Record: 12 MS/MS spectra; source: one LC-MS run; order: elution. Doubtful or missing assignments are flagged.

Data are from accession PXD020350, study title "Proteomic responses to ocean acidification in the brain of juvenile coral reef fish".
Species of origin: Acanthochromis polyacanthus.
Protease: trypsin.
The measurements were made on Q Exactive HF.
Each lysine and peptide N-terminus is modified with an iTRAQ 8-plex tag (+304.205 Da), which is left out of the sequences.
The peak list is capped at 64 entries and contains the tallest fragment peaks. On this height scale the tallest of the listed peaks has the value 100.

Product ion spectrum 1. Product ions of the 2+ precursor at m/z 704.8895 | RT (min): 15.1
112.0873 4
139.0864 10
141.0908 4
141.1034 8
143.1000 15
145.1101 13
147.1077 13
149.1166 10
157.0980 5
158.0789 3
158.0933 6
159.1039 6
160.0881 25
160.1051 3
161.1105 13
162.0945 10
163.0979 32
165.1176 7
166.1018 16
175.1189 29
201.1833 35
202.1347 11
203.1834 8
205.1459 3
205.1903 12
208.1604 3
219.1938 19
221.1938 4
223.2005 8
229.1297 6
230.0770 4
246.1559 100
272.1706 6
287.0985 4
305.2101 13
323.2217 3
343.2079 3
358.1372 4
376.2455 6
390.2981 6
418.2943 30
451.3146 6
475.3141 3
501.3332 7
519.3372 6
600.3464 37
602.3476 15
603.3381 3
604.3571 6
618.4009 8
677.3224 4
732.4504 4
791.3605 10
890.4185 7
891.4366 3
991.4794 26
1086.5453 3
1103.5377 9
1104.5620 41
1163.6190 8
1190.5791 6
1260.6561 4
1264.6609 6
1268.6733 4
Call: LTVNAAASDSR, moderate
Peaks accounted for: 112.0873 -> immonium R-NH3, 158.0933 -> y1-NH3, 175.1189 -> y1, 305.2101 -> cleaved tag, 390.2981 -> a1, 418.2943 -> b1, 501.3332 -> b2-H2O, 519.3372 -> b2, 618.4009 -> b3, 677.3224 -> y7, 732.4504 -> b4, 791.3605 -> y8, 890.4185 -> y9, 991.4794 -> y10

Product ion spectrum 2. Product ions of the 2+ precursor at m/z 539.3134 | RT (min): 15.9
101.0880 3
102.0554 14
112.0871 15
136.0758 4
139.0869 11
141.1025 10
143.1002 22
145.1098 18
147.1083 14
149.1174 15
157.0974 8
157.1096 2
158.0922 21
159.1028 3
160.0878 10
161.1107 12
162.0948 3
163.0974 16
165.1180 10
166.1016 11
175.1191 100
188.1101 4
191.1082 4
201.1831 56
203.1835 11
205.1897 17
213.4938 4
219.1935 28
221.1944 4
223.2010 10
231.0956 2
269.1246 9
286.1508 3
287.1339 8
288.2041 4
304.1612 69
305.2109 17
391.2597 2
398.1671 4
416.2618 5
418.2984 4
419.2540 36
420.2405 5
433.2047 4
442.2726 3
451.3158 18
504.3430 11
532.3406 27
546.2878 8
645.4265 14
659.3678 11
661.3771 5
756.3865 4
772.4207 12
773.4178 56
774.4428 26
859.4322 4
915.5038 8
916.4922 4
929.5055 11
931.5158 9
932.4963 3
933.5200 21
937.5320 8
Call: GGELLER, very weak; GGLELER, very weak
Two adjacent residues could be the other way round.
Peaks accounted for, assuming the first: 102.0554 -> immonium E, 112.0871 -> immonium R-NH3, 157.1096 -> y1-H2O, 158.0922 -> y1-NH3, 175.1191 -> y1, 286.1508 -> y2-H2O, 287.1339 -> y2-NH3, 304.1612 -> y2, 305.2109 -> cleaved tag, 391.2597 -> a2, 419.2540 -> b2, 659.3678 -> y5, 661.3771 -> b4

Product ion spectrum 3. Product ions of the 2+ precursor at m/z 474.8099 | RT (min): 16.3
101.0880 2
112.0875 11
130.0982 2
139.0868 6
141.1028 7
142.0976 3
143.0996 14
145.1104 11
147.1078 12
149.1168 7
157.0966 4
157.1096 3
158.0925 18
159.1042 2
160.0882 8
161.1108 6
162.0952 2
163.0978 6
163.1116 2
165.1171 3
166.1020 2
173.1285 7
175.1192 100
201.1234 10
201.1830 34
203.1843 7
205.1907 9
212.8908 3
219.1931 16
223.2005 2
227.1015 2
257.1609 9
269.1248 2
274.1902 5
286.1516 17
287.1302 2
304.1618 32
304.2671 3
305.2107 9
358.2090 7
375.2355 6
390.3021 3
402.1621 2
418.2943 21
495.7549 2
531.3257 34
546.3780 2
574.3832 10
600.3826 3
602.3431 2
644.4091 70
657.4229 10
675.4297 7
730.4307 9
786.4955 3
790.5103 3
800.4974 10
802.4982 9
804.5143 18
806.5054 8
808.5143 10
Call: no reliable match

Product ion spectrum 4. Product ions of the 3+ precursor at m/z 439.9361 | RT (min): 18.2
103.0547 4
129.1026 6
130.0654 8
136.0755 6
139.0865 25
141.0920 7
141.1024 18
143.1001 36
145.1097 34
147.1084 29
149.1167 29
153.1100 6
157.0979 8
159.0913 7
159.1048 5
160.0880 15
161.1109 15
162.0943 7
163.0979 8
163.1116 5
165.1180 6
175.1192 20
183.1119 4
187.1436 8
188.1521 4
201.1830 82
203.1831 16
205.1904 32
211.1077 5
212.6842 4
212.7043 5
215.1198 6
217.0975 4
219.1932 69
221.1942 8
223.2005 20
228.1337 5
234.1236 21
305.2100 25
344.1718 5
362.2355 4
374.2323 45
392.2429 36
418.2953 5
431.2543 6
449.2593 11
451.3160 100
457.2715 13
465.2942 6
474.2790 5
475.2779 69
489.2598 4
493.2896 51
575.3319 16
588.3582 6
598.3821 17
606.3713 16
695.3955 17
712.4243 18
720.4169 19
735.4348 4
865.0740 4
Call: GSGTLFK, weak
Peaks accounted for: 305.2100 -> cleaved tag, 362.2355 -> b1, 431.2543 -> b2-H2O, 449.2593 -> b2, 451.3160 -> y1, 598.3821 -> y2, 720.4169 -> b5

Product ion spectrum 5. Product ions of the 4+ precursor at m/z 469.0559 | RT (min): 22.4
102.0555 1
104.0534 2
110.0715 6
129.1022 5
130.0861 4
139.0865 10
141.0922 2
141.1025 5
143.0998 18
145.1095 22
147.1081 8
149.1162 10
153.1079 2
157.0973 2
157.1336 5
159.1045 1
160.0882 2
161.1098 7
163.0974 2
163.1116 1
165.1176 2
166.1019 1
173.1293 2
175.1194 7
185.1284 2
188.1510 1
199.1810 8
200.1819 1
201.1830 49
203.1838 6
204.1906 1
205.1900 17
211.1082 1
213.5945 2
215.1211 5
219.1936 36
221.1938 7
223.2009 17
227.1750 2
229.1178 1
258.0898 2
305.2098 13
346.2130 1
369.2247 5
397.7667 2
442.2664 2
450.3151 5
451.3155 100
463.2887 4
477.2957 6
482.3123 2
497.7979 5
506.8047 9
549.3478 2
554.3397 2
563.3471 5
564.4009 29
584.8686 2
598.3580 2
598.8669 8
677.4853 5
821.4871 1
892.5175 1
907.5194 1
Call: KESSRLLK, weak
Peaks accounted for: 102.0555 -> immonium E, 305.2098 -> cleaved tag, 451.3155 -> y1, 477.2957 -> b3++, 564.4009 -> y2, 598.8669 -> b5++, 677.4853 -> y3

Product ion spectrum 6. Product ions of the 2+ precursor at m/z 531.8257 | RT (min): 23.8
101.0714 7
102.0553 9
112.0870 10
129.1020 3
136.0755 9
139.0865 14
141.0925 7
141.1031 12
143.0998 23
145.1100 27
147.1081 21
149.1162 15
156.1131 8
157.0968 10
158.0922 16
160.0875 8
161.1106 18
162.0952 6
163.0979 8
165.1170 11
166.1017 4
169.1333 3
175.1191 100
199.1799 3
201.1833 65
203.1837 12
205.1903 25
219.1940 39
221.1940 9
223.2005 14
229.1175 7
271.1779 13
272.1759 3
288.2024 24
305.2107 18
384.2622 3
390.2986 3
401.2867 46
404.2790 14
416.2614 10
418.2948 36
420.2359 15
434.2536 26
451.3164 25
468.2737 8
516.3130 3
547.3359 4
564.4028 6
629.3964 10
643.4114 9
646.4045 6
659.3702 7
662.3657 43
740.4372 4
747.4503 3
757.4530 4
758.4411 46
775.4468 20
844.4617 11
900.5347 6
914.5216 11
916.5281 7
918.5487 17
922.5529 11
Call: unidentified

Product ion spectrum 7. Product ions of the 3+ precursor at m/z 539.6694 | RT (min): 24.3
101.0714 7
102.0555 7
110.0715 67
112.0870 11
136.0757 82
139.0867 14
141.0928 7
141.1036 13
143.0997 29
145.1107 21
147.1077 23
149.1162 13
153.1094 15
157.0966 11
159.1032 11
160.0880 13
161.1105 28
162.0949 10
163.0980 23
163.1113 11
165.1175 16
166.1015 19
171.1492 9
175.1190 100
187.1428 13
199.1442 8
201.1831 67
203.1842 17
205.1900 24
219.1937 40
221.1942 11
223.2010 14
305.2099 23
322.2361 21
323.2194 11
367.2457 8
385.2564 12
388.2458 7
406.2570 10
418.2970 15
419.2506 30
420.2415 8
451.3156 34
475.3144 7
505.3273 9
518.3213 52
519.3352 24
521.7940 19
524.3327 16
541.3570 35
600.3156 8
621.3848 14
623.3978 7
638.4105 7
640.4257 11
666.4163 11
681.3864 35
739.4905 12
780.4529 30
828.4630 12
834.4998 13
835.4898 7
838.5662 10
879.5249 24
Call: no confident match
Part of the spectrum fits: TIFVGGVPRPLR (3+), giving 175.1190 -> y1, 385.2564 -> y3, 541.3570 -> y4, 638.4105 -> y5, 666.4163 -> b3, 879.5249 -> b6

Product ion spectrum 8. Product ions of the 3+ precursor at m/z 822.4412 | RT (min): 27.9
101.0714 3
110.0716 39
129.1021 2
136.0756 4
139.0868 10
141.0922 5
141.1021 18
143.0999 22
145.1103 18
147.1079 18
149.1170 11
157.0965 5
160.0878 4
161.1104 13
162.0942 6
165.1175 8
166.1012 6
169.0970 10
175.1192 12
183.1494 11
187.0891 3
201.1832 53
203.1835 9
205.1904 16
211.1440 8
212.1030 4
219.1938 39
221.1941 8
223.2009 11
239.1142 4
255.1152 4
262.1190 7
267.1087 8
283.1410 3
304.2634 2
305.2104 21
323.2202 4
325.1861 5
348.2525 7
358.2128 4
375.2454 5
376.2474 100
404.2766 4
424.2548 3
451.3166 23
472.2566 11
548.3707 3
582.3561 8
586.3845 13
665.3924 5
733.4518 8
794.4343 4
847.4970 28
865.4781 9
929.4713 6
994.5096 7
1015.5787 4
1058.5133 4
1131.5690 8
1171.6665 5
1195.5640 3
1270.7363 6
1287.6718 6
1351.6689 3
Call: APIFNPAVGVHEAEM[Oxidation]MK, very strong
Mods: oxidation on M15; Mass error: -2.0 ppm; Protein match: NAD(P) transhydrogenase, mitochondrial (A0A3Q1H1D4); Order not fixed by the main ion series: P2-I3, P6-A7, A13-M15
Peaks accounted for: 110.0716 -> immonium H, 283.1410 -> internal NPA, 305.2104 -> cleaved tag, 325.1861 -> internal PAVG, 348.2525 -> a1, 358.2128 -> internal PIF, 376.2474 -> b1, 424.2548 -> internal PAVGV, 451.3166 -> y1, 472.2566 -> internal PIFN, 582.3561 -> y2, 586.3845 -> b3, 665.3924 -> y3-CH4SO, 733.4518 -> b4, 794.4343 -> y4-CH4SO, 847.4970 -> b5, 929.4713 -> y5, 994.5096 -> y6-CH4SO, 1015.5787 -> b7, 1058.5133 -> y6, 1131.5690 -> y7-CH4SO, 1171.6665 -> b9, 1195.5640 -> y7, 1270.7363 -> b10, 1351.6689 -> y9

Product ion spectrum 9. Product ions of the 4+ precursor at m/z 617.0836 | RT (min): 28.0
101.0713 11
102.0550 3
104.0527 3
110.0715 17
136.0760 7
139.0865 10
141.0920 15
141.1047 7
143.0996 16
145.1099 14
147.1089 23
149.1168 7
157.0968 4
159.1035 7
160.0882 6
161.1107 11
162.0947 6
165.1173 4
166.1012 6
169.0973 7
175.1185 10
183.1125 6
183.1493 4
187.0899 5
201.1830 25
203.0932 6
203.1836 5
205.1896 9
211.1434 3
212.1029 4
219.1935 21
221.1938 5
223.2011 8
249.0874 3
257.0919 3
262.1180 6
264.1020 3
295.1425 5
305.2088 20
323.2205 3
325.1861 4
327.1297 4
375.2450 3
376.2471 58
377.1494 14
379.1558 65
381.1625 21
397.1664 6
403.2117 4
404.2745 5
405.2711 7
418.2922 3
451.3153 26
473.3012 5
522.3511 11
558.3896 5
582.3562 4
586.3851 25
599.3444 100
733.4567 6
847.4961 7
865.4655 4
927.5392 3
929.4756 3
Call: APIFNPAVGVHEAEM[Oxidation]MK, strong; APIFNPAVGVHEAEMM[Oxidation]K, very weak
The site of the modification is ambiguous.
Mods: oxidation on M15; Mass error: -0.6 ppm; Protein match: NAD(P) transhydrogenase, mitochondrial (A0A3Q1H1D4); Order not fixed by the main ion series: P6-E12, A13-M15
Peaks accounted for, assuming the first: 102.0550 -> immonium E, 104.0527 -> immonium M, 110.0715 -> immonium H, 325.1861 -> internal PAVG, 376.2471 -> b1, 451.3153 -> y1, 473.3012 -> b2, 558.3896 -> a3, 582.3562 -> y2, 586.3851 -> b3, 733.4567 -> b4, 847.4961 -> b5, 929.4756 -> y5

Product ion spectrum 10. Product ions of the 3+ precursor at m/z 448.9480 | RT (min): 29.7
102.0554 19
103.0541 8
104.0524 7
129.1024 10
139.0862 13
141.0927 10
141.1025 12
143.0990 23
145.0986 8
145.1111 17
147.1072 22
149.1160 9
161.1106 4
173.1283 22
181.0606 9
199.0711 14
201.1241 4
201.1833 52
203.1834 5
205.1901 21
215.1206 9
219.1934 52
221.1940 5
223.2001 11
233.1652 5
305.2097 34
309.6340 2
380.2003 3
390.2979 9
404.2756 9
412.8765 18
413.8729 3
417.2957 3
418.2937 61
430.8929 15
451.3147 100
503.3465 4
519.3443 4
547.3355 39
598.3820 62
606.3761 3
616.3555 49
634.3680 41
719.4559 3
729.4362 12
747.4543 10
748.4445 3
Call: no peptide assigned

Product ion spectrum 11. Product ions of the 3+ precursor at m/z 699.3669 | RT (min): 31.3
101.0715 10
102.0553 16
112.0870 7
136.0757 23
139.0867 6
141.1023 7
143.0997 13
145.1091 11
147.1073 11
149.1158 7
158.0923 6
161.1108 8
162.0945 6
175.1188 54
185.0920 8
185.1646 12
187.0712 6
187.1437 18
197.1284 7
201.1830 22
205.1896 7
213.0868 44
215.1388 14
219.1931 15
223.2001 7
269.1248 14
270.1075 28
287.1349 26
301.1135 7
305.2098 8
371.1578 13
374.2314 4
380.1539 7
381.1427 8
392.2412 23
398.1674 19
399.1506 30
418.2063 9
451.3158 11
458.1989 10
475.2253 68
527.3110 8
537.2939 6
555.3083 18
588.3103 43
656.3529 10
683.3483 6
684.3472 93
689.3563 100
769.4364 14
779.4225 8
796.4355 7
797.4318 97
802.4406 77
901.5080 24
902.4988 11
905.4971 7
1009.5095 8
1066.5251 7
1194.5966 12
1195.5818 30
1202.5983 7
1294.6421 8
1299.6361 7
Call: unknown

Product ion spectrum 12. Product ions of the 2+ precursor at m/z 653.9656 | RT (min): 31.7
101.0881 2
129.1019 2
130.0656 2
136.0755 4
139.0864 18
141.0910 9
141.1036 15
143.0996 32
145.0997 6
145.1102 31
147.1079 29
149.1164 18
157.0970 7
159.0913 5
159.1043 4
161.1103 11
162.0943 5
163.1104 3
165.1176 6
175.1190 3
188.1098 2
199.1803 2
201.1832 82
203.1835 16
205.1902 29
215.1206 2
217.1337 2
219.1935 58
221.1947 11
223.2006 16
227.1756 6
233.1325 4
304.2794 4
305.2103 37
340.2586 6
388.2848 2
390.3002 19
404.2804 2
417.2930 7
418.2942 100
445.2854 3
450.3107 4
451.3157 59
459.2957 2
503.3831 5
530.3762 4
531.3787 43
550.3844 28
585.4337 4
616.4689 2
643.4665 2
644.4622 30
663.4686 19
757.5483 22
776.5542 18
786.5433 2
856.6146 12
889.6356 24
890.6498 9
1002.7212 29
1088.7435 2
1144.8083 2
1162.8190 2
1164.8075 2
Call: no peptide assigned